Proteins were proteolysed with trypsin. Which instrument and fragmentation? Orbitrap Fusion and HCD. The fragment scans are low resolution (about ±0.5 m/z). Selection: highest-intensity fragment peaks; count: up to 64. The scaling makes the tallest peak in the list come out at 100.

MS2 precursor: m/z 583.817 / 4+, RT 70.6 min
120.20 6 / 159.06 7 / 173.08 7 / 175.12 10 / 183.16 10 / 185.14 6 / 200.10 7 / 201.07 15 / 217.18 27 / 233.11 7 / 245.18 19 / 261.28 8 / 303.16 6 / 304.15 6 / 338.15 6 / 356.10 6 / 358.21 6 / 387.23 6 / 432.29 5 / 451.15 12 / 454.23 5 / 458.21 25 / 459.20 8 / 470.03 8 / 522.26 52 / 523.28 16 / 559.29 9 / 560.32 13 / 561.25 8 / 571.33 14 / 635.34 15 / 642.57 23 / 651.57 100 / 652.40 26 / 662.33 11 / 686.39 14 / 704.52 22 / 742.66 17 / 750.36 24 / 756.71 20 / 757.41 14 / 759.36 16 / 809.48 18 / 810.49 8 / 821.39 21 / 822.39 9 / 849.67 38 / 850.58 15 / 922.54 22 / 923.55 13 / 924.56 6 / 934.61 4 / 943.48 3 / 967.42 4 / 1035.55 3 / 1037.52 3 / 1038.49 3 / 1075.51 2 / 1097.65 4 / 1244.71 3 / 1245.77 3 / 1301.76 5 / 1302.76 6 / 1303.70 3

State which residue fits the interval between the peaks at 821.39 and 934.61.
The two peaks differ by 113.22; this matches leucine or isoleucine (L/I), residue mass 113.08.

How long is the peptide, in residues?
Length: 21 residues.

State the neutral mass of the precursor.
A neutral mass of 2331.239 Da follows from (m/z − 1.00728) × 4.

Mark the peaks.
120.20 = imm F | 173.08 = a2 | 175.12 = y1 | 183.16 = b2-18 | 201.07 = b2 | 387.23 = b4-18 | 451.15 = y3 | 522.26 = y4 | 523.28 = y4 13C | 635.34 = y5 | 642.57 = b12-18(2+) | 651.57 = b12(2+) | 750.36 = y6 | 756.71 = b14(2+) | 821.39 = y7 | 849.67 = b16(2+) | 934.61 = y8 | 1097.65 = b10 | 1244.71 = b11 | 1245.77 = b11 13C | 1301.76 = b12 | 1302.76 = b12 13C

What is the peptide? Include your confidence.
EAGFKRPVVLFGPIADIAM[+15.9949]ER [secure, 99%]

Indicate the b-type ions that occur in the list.
b2, b10, b11, b12, b14 and b16.

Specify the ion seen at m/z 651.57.
The ion b12(2+) accounts for m/z 651.57: the first 12 residues (EAGFKRPVVLFG), charge 2+.

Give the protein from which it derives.
Tight junction protein 2 (Tjp2, Q9Z0U1), residues 708 to 728.

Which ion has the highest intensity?
The signal at m/z 651.57 is annotated b12(2+): the first 12 residues (EAGFKRPVVLFG), charge 2+.